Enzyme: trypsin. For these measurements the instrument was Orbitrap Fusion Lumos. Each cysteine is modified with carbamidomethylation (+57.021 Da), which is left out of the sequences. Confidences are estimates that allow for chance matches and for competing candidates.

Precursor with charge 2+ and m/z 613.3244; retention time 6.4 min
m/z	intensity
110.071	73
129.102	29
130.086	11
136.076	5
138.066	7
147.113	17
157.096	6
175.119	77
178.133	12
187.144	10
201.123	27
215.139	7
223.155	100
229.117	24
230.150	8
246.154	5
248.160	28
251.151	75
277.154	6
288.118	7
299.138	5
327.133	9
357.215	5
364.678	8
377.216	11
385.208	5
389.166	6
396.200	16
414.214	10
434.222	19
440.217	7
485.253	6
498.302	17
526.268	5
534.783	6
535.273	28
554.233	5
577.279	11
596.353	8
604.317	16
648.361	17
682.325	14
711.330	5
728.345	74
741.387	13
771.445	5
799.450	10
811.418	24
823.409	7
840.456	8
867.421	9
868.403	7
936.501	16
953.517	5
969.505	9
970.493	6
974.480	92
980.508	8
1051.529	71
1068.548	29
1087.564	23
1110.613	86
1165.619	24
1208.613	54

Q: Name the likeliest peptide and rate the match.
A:
1. DILRPGFHDR (0.98)

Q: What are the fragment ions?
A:
175.119	y1
728.345	y6
364.678	y6^2
1110.613	y9
229.117	b2
498.302	b4
799.450	b7
936.501	b8
1051.529	b9
526.268	b9^2
867.421	y7-17
980.508	y8-17
201.123	a2
771.445	a7
604.317	precursor-18^2
554.233	internal-PGFHD
110.071	immonium H

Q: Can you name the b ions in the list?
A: b2, b4, b7, b8 and b9.

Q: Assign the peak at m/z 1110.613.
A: Ion: y9. m/z: 1110.613. Corresponds to the last 9 residues (ILRPGFHDR), charge 1+.

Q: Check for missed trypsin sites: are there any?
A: None present.

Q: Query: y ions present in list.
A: y1, y6 and y9.